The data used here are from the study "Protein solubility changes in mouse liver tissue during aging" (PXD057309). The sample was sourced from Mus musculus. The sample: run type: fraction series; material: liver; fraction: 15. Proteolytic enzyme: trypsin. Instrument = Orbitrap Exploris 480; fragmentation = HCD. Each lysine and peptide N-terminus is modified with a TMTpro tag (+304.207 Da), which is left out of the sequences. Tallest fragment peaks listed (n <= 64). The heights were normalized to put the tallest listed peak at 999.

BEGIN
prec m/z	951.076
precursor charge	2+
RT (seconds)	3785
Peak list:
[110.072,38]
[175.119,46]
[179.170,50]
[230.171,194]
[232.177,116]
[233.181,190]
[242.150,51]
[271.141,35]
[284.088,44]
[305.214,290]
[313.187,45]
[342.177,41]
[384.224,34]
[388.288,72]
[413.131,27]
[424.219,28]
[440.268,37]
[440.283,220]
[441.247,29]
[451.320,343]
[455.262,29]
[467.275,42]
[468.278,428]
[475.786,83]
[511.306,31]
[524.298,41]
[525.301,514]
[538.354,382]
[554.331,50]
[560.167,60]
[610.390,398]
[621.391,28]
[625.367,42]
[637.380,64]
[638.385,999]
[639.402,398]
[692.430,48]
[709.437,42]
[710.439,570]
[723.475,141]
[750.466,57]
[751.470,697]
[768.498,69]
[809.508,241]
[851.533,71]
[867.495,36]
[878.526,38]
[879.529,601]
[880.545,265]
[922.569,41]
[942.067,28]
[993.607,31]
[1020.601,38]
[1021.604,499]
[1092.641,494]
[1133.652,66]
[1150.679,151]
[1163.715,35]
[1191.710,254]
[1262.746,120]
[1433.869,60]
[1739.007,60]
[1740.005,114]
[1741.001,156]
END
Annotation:
| m/z | ion |
|---|---|
| 638.385 | b3 |
| 751.470 | b4 |
| 879.529 | b5 |
| 710.439 | y4 |
| 525.301 | b2 |
| 1021.604 | b7 |
| 1092.641 | b8 |
| 468.278 | b1 |
| 639.402 | y3 |
| 610.390 | a3 |
| 538.354 | y2 |
| 451.320 | y1 |
| 305.214 | whole tag |
| 880.545 | y6 |
| 1191.710 | b9 |
| 809.508 | y5 |
| 440.283 | a1 |
| 1150.679 | y9 |
| 723.475 | a4 |
| 1262.746 | b10 |
| 851.533 | a5 |
| 1133.652 | y9-NH3 |
| 1433.869 | y12 |
| 242.150 | int IQ |
| 692.430 | y4-H2O |
| 313.187 | int IQA |
| 342.177 | int QAAA |
| 1163.715 | a9 |
| 271.141 | int QAA |
| 384.224 | int IQAA |
| 993.607 | a7 |
| 942.067 | p-H2O(2+) |
| 621.391 | y3-H2O |
Rank 1: YGLIQAAAVATSK - 99%
Explained intensity: 81%
Bond coverage: 11 of 12
Protein: Plexin-B1 (Plxnb1, Q8CJH3)
Protein's organism: Mus musculus
Residues whose order the peaks leave open: none